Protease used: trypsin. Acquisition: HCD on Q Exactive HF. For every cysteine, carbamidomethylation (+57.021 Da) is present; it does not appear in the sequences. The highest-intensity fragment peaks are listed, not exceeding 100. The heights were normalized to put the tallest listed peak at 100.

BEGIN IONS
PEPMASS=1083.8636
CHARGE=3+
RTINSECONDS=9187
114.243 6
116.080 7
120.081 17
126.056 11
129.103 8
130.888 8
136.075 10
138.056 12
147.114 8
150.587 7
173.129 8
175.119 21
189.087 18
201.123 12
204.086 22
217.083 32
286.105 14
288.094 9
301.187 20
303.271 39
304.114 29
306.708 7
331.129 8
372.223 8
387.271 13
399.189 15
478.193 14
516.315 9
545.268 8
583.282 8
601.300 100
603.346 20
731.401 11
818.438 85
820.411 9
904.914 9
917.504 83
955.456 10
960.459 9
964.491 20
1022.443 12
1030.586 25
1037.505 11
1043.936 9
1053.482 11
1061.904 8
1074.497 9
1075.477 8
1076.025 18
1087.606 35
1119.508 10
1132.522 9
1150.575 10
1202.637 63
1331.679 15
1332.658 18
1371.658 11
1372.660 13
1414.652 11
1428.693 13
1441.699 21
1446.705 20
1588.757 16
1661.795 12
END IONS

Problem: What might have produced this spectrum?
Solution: SESLQQNLLHGYAFSQDEN(deam)GIVSQSEVIR
Estimated confidence: 98%

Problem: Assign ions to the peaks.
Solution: 120.08 [imm. F] | 136.08 [imm. Y] | 173.13 [int SL-CO] | 175.12 [y1+] | 189.09 [a2+] | 201.12 [int SL] | 217.08 [b2+] | 286.11 [b3-H2O+] | 304.11 [b3+] | 387.27 [y3+] | 399.19 [b4-H2O+] | 478.19 [int FSQD] | 516.32 [y4+] | 603.35 [y5+] | 731.40 [y6+] | 818.44 [y7+] | 917.50 [y8+] | 1030.59 [y9+] | 1087.61 [y10+] | 1150.58 [b10+] | 1202.64 [y11+] | 1331.68 [y12+] | 1428.69 [y13-H2O+] | 1441.70 [b13+] | 1446.71 [y13+] | 1588.76 [b14+] | 1661.80 [y15+]

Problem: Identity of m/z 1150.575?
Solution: Identity of m/z 1150.575: b10+ - the first 10 residues (SESLQQNLLH), charge 1+.

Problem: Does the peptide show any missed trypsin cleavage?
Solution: Missed sites: 0.

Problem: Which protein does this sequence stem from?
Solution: Phospholipid-transporting ATPase IA (ATP8A1, Q9Y2Q0), residues 1124 to 1152.